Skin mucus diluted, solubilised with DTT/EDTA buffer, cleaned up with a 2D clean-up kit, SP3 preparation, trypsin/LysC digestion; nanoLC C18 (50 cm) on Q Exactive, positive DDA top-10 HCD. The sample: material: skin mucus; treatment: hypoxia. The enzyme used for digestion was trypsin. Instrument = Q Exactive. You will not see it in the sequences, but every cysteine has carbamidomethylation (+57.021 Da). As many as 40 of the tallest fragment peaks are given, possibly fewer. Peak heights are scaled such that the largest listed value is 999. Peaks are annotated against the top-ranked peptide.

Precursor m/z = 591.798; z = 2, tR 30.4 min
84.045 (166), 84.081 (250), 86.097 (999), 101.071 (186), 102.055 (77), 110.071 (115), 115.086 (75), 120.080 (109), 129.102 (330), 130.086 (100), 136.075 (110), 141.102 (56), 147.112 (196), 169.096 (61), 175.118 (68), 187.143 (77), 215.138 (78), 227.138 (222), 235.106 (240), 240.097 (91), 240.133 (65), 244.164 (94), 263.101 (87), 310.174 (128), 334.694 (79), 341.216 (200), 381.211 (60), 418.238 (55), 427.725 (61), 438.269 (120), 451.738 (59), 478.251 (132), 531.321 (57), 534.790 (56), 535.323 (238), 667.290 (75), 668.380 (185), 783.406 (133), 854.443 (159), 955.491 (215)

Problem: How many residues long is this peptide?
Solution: 10 amino acid residues.

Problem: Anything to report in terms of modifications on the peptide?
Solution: No, nothing to report.

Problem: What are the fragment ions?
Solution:
- y1 +K, 147.112
- y2 +P, 244.164
- y3 +P, 341.216
- y4 +P, 438.269
- y5 +P, 535.323
- b2 +DF, 263.101
- y1-H2O, 129.102
- y1-NH3, 130.086
- y2-NH3, 227.138
- y8-H2O^2+, 451.738
- a2, 235.106
- imm E-H2O, 84.045
- imm K-NH3, 84.081
- imm Q, 101.071
- imm E, 102.055
- imm F, 120.080

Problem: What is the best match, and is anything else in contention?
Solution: DFQQEPPPPK
Match probability: 90%

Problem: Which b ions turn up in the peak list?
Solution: b2.

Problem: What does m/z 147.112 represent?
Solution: That peak, m/z 147.112, is y1: the last residue (K), charge 1+.

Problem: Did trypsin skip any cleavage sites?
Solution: No site was missed.

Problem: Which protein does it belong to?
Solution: Phosphatase and actin regulator 4 (LOC115578915, A0A671UT62), residues 510 to 519.